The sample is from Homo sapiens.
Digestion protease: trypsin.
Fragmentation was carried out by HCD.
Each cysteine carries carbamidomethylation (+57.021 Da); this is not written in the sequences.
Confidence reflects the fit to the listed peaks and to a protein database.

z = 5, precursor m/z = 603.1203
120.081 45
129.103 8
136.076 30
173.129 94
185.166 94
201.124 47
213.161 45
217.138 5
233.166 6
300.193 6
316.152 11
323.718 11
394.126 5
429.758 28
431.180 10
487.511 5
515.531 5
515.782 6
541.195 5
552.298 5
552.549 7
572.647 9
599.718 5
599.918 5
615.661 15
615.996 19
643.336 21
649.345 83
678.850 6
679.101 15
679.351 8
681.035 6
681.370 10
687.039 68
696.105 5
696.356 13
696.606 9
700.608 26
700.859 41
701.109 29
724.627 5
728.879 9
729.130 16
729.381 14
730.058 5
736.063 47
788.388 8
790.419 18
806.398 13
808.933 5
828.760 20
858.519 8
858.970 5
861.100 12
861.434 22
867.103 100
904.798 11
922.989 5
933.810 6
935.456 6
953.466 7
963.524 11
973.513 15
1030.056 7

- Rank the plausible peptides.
  VLSLDDYFITEVEKEEKDPDSGKKVK
Match confidence: near certain, 99%
Lower-ranked matches: none found

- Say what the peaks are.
  Imm-F (120.081); y1-H2O (129.103); Imm-Y (136.076); internal-LS-CO (173.129); a2 (185.166); internal-LS (201.124); b2 (213.161); b3 (300.193); internal-SLD (316.152); y6++ (323.718); internal-DDY (394.126); y8++ (429.758); internal-SLDD (431.180); internal-DDYF (541.195); y15+++ (572.647); prec-NH3^5 (599.718); prec-NH3^5 M+1 (599.918); y16+++ (615.661); y16+++ M+1 (615.996); b6 (643.336); y17+++ (649.345); y18+++ (687.039); y19+++ (736.063); b7-H2O (788.388); y20+++ (790.419); b7 (806.398); y14++ (808.933); y21+++ (828.760); y22+++ (867.103); y23+++ (904.798); y16++ (922.989); y24+++ (933.810); b8-H2O (935.456); b8 (953.466); y17++ (973.513); y18++ (1030.056)